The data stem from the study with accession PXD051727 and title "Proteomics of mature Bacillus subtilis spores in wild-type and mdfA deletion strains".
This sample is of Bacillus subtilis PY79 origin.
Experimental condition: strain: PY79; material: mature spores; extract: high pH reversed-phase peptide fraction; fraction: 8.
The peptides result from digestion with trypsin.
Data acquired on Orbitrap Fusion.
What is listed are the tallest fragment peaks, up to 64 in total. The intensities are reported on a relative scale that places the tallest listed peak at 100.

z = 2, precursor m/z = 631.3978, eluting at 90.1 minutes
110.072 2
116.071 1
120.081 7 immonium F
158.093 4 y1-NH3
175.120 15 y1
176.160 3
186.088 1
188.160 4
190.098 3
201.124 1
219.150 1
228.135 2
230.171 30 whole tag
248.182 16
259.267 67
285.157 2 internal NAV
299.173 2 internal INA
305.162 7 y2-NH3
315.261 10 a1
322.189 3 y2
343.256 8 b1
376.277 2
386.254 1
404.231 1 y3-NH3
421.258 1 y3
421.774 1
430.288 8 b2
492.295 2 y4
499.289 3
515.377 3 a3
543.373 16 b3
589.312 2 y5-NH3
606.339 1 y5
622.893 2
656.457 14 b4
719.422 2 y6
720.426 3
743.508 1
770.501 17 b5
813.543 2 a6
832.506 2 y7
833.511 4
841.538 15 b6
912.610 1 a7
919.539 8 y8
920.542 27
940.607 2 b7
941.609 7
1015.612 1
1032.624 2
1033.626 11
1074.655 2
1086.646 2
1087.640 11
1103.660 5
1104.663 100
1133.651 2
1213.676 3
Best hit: [TMT6plex]-ISLINAVFR
Match confidence: secure, 99%
Modifications: a TMT 6/10/11-plex tag on the N-terminus; Calculated mass: 1260.7757 Da; Share of listed intensity explained: 39%; Bonds covered: 8 of 8; Protein: Uncharacterized membrane protein YezF (yezF, C0H3X3); Protein's organism: Bacillus subtilis; Observed mass: 1260.781 Da; Cleavage: one end was not made by the enzyme